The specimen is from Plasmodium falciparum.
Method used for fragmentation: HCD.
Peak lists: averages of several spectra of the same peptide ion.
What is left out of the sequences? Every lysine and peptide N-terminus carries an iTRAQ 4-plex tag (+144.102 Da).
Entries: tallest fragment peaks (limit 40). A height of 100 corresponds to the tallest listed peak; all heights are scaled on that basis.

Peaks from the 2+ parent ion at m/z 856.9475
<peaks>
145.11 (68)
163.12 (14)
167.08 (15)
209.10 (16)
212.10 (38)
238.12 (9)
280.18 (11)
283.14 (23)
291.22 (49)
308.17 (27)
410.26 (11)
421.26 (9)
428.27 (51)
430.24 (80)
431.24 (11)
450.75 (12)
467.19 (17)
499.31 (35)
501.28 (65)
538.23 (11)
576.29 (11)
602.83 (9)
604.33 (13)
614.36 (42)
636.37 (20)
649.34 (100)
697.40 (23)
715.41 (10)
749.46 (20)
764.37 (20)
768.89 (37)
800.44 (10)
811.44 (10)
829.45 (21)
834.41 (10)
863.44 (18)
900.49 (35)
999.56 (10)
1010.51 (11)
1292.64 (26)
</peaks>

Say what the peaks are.
649.34,y6
145.11,whole tag
308.17,b1
1292.64,y12
283.14,int PNA
764.37,y7
863.44,y8
431.24,y4
280.18,a1
1010.51,y9
421.26,b2

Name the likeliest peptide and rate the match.
YIPNAFVDFAANAR
Match confidence: 0.99
Alternatives: none

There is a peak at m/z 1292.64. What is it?
The ion at m/z 1292.64 is y12, corresponding to the last 12 residues (PNAFVDFAANAR), charge 1+.

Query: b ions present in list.
b1 and b2.

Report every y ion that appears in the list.
y4, y6, y7, y8, y9 and y12.